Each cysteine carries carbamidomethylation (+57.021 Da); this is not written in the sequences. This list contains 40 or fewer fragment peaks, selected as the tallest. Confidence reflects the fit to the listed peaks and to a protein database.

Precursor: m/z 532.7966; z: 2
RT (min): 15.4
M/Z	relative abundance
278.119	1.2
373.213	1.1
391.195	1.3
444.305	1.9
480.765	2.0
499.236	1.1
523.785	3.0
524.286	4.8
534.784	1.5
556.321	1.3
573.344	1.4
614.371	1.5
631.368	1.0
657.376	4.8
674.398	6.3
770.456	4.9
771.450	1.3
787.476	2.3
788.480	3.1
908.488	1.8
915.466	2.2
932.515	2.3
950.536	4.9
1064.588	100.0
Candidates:
- NYITELRR | 0.99
Calculated monoisotopic mass: 1063.5774 Da; Precursor mass error: +1.1 ppm; Cleavages seen: 5 of 7; Source protein: Complement C3 (C3, P01024); Residues: 729-736; Neutral mass: 1063.579 Da
Fragment matches:
m/z 444.305: y3
m/z 573.344: y4
m/z 674.398: y5
m/z 787.476: y6
m/z 950.536: y7
m/z 278.119: b2
m/z 391.195: b3
m/z 556.321: y4-NH3
m/z 657.376: y5-NH3
m/z 770.456: y6-NH3
m/z 932.515: y7-H2O
m/z 523.785: precursor-H2O 2+
m/z 524.286: precursor-NH3 2+
m/z 1064.588: precursor

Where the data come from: Organism: Homo sapiens. Digested with trypsin. Source instrument: maXis.